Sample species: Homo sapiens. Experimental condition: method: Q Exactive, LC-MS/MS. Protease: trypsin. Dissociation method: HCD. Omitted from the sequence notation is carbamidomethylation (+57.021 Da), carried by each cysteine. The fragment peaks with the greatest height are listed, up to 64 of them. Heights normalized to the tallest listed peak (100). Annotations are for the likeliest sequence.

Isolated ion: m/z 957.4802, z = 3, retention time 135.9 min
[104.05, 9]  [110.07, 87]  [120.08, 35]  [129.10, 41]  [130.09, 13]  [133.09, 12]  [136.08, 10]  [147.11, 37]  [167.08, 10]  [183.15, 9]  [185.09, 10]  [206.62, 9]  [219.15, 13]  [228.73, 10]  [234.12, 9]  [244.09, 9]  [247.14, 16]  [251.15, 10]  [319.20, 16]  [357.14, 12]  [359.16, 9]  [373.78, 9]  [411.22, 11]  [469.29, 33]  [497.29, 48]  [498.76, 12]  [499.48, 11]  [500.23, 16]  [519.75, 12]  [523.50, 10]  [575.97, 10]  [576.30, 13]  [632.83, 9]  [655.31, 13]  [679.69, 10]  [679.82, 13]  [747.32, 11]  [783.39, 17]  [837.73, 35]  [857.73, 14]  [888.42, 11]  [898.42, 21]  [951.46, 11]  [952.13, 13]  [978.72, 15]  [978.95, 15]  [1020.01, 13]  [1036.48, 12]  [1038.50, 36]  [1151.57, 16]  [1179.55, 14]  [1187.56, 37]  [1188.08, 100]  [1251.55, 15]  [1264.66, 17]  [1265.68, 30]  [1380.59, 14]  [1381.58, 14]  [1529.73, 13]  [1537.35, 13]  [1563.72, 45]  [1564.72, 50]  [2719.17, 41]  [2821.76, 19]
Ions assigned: 110.07 imm. H, 497.29 b4, 129.10 y1-18, 147.11 y1, 1187.56 y21^2, 1038.50 b9, 120.08 imm. F, 837.73 y22^3, 469.29 a4, 898.42 y8, 1264.66 b11, 783.39 y7, 247.14 b2, 1151.57 b10, 319.20 y3, 1251.55 y11, 1380.59 y12, 576.30 b10^2, 219.15 a2, 130.09 y1-17, 519.75 b9^2, 951.46 precursor-18^3, 136.08 imm. Y, 632.83 b11^2
Peptide matches:
1) FVIHPESNNLIIIETDHN[+0.9840]AYTEATK [90%]
Elemental formula: C128H196N32O43
Calculated monoisotopic mass: 2869.4134 Da
Explained intensity: 47%
Cleavages seen: 12 of 24
From protein: Splicing factor 3B subunit 3 (SF3B3, Q15393)
Organism: Homo sapiens
Order taken from the database: F1-V2, P5-N9, T15-H17, A19-E22, A23-T24